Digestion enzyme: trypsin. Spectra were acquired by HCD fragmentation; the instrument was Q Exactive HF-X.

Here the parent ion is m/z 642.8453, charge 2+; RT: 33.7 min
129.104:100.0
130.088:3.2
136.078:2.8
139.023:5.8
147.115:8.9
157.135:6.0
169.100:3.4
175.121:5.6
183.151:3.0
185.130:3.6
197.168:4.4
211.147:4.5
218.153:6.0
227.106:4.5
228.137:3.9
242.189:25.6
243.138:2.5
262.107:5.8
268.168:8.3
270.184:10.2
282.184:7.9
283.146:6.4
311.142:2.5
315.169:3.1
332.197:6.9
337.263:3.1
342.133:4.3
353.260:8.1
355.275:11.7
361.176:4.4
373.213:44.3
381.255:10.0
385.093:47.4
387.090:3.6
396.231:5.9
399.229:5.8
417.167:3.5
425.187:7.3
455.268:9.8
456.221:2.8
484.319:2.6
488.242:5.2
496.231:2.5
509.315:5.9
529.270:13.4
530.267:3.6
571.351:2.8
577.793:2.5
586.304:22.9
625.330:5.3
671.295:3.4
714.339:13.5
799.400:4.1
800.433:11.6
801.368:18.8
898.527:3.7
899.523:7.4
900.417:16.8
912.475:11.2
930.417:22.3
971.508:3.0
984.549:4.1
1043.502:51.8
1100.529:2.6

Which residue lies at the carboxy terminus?
Residue: lysine (K).

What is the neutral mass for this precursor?
1283.676 Da, obtained as 2 × (m/z − 1.00728).

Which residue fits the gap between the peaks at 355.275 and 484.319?
gap=129.044; residue=glutamate (E); residue mass=129.043

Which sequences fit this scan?
IKIESPEDPEK
Chance of being right: 99%

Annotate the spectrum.
y1-H2O 129.10, y9 1043.50, y3 373.21, b2 242.19, y10++ 586.30, y8 930.42, y7 801.37, y6 714.34, b3 355.28, b8 912.48, y1 147.12, b7++ 399.23, y4 488.24, internal-PED 342.13, y1-NH3 130.09, b3-H2O 337.26, b5 571.35, b4 484.32, y10-NH3++ 577.79

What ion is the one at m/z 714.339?
m/z 714.339: y6, the last 6 residues (PEDPEK), charge 1+.

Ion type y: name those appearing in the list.
y1, y3, y4, y6, y7, y8, y9 and y10.

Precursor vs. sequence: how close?
Theoretical m/z = 642.8377, thus error = +11.8 ppm.